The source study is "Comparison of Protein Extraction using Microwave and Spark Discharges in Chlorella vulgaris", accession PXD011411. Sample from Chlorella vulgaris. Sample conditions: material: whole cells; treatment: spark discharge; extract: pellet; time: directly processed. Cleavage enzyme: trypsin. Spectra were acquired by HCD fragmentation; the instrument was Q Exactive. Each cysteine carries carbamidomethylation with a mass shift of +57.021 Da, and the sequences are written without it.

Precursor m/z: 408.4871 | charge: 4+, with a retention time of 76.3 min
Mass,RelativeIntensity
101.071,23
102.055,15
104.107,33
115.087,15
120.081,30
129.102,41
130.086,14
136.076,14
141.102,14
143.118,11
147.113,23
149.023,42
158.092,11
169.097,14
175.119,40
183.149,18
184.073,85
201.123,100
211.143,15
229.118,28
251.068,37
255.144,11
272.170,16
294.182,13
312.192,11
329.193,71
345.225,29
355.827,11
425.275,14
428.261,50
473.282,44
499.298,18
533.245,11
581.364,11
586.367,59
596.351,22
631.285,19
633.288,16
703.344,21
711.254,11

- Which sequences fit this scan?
  LPITVGPQQTPAVGPR
Certainty: 0.98

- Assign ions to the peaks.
    329.193 y3
  428.261 y4
  175.119 y1
  101.071 Q immonium
  596.351 y6
  183.149 a2
  499.298 y5
  272.170 y2
  211.143 b2
  425.275 b4
  294.182 internal PIT-18
  158.092 y1-17
  255.144 y2-17
  312.192 internal PIT
  581.364 b6